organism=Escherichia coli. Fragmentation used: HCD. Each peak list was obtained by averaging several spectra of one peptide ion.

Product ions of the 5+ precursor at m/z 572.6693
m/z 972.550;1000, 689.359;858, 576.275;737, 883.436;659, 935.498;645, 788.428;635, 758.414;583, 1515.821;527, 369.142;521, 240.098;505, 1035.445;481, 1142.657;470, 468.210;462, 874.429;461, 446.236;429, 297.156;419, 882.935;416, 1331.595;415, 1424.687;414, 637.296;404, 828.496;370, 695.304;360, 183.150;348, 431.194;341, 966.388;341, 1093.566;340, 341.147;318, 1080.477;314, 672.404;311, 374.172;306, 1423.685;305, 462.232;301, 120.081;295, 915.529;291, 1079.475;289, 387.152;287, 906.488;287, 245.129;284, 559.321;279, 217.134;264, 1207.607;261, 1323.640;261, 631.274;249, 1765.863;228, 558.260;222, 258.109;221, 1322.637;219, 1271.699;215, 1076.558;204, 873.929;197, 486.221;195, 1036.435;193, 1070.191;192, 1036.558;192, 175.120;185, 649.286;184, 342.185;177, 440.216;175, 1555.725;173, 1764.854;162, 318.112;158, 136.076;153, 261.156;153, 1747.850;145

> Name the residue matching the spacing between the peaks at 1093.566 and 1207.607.
The step is 114.041; asparagine (N) has residue mass 114.043 and matches it.

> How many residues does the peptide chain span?
The peptide has 25 residues.

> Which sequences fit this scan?
EQEVYMGEIPLM[+15.9949]TDNGTFVINGTER
Probability correct: 0.90
Close rivals: EQEVYM[+15.9949]GEIPLMTDNGTFVINGTER (0.10)
Positional isomers that this scan does not fully resolve.

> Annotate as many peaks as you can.
175.120 is y1; 462.232 is y4; 576.275 is y5; 689.359 is y6; 788.428 is y7; 935.498 is y8; 1093.566 is y10; 1207.607 is y11; 1322.637 is y12; 1423.685 is y13; 258.109 is b2; 387.152 is b3; 486.221 is b4; 649.286 is b5; 966.388 is b8; 1079.475 is b9; 558.260 is y5-18; 240.098 is b2-18; 369.142 is b3-18; 468.210 is b4-18; 631.274 is b5-18; 318.112 is MGE internal; 431.194 is MGEI internal; 120.081 is Imm-F; 136.076 is Imm-Y; 1080.477 is b9 M+1; 1323.640 is y12 M+1; 1424.687 is y13 M+1

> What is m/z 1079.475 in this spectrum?
Identity of m/z 1079.475: b9 - the first 9 residues (EQEVYMGEI), charge 1+.